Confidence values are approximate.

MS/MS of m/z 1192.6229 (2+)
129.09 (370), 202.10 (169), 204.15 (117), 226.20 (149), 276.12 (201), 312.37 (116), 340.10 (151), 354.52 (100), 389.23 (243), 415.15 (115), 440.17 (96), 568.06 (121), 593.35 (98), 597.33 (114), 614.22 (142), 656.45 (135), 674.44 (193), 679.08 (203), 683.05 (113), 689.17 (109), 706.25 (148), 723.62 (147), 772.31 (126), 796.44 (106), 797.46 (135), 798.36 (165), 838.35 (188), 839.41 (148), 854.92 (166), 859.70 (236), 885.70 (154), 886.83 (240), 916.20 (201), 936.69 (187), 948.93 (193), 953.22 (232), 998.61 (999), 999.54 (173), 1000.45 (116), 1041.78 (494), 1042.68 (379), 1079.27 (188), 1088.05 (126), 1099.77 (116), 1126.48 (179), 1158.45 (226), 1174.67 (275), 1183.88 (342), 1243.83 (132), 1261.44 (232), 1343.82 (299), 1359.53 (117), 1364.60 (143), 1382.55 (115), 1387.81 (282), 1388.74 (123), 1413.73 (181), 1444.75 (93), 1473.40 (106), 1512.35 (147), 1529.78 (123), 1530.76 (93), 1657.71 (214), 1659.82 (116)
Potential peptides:
1. SNTPITLEGKDVMPEVNAVLEK | good
PTMs: none; Monoisotopic mass: 2383.2305 Da; Precursor error: +0.3 ppm; Share of listed intensity explained: 37%; Precursor neutral mass: 2383.231 Da; Order taken from the database: S1-N2, T3-I5, E8-K10, D11-M13, P14-E15, V16-V19, E21-K22
Annotation: 276.12 -> y2 | 389.23 -> y3 | 772.31 -> y7 | 998.61 -> y9 | 1343.82 -> y12 | 1657.71 -> y15 | 936.69 -> y17^2+ | 202.10 -> b2 | 614.22 -> b6 | 129.09 -> y1-H2O | 656.45 -> y6-NH3 | 597.33 -> b6-NH3 | 838.35 -> b8-H2O | 1041.78 -> y19^2+ or b10 | 1183.88 -> p-H2O^2+ | 999.54 -> y9 M+1

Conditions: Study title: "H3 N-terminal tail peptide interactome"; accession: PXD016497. organism=Xenopus laevis. The sample: material: egg extract; extract: biotinylated H3.3 N-terminal tail peptide pull-down, streptavidin beads. The protease used was trypsin. Mass spectrometer: Orbitrap Fusion. Fragmentation method: HCD. The fragment scans are low resolution (about ±0.5 m/z).